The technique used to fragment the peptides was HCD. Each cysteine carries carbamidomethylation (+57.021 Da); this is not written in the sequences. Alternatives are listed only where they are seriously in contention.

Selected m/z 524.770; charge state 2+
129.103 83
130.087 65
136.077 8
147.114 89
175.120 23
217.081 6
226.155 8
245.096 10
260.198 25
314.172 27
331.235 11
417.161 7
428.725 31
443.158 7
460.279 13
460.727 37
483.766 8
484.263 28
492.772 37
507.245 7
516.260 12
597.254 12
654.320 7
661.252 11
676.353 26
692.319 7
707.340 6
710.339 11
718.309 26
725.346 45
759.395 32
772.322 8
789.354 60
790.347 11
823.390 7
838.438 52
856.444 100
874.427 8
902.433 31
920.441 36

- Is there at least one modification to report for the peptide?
  Yes. Present: oxidation on M3.

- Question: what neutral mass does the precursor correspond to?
  Take the m/z, subtract 1.00728, multiply what remains by 2, and you get 1047.525 Da.

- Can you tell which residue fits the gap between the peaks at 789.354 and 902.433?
  The interval measures 113.079 and matches leucine or isoleucine (L/I), residue mass 113.084.

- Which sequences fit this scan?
  KPM(ox)SEEAIK
Match probability: 0.90

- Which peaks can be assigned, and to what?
  y1-H2O (129.103) | y1-NH3 (130.087) | y1 (147.114) | internal SE (217.081) | b2 (226.155) | internal PM(ox) (245.096) | y2 (260.198) | internal EAI (314.172) | y3 (331.235) | internal SEEA (417.161) | y8-CH4SO^2 (428.725) | y4 (460.279) | y8^2 (460.727) | prec-CH4SO^2 (492.772) | prec-NH3^2 (516.260) | internal PM(ox)SEEA (661.252) | y6 (676.353) | b6 (718.309) | b7-CH4SO (725.346) | y7-CH4SO (759.395) | b7-NH3 (772.322) | b7 (789.354) | y7 (823.390) | b8-CH4SO (838.438) | y8-CH4SO (856.444) | b8 (902.433) | y8 (920.441)

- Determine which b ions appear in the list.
  b2, b6, b7 and b8.

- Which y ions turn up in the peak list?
  y1, y2, y3, y4, y6, y7 and y8.

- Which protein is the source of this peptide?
  Centrosomal protein of 76 kDa (CEP76, Q8TAP6), residues 489 to 497.